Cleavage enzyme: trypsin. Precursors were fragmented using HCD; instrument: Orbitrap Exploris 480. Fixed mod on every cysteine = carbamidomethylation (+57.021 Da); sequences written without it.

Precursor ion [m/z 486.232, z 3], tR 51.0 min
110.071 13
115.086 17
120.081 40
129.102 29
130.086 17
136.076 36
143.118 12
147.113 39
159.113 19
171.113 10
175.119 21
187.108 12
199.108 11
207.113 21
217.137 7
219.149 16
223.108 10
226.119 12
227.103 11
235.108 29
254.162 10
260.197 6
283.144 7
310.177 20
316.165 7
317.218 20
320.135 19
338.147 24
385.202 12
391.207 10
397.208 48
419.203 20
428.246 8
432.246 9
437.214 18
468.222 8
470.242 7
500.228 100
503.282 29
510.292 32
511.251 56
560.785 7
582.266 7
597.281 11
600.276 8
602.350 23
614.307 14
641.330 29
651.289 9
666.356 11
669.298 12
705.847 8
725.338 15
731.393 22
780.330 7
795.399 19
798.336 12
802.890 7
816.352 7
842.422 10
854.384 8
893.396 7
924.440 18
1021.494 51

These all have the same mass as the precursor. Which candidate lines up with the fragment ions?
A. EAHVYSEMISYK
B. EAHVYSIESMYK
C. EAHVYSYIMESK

A, namely EAHVYSEMISYK. b and y ions matched: 10 for A, 5 for B and 4 for C.

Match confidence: very strong, 99%
Fragment ions:
110.071 → imm. H
129.102 → y1-H2O
130.086 → y1-NH3
136.076 → imm. Y
147.113 → y1
199.108 → y3++
310.177 → y2
320.135 → b3-H2O
338.147 → b3
397.208 → y3
419.203 → b4-H2O
437.214 → b4
510.292 → y4
582.266 → b5-H2O
600.276 → b5
641.330 → y5
669.298 → b6-H2O
798.336 → b7-H2O
816.352 → b7
Apparently also in the isolation window: RPMDPQEVADGLK/3 at m/z 485.91, with b2 254.162, y2 260.197, y3 317.218, b3 385.202, y4 432.246, b4 500.228, y5 503.282, b5 597.281, y6 602.350, b6 725.338, y7 731.393, b7 854.384